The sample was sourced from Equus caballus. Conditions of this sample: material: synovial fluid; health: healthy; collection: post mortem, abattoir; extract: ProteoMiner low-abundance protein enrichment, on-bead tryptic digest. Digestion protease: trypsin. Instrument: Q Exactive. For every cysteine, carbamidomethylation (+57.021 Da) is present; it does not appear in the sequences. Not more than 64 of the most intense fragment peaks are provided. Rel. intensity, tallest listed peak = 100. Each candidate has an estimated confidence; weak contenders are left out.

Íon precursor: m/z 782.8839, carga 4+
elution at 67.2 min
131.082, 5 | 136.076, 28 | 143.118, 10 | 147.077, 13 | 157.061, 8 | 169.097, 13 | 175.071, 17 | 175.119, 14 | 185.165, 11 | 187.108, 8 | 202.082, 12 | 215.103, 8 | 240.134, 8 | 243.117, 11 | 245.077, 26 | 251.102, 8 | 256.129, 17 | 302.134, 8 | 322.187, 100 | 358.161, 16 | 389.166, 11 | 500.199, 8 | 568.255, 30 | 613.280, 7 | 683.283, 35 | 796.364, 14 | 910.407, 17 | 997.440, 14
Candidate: SSVDELVGIDYSLLKDPAASASNLDMDFR (90%)
Bond coverage: 9 of 28
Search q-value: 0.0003
Order not shown by the fragments: V3-D4, E5-A21, M26-D27
Explained peaks:
- imm Y, 136.076
- a2, 147.077
- b2-H2O, 157.061
- int. PA, 169.097
- b2, 175.071
- y1, 175.119
- int. SV, 187.108
- int. SN, 202.082
- int. VD, 215.103
- int. PAA, 240.134
- int. DE, 245.077
- int. YS, 251.102
- b3-H2O, 256.129
- int. SVD, 302.134
- y2, 322.187
- int. DEL, 358.161
- b4, 389.166
- b5-H2O, 500.199
- y4, 568.255
- b6-H2O, 613.280
- y5, 683.283
- y6, 796.364
- y7, 910.407
- y8, 997.440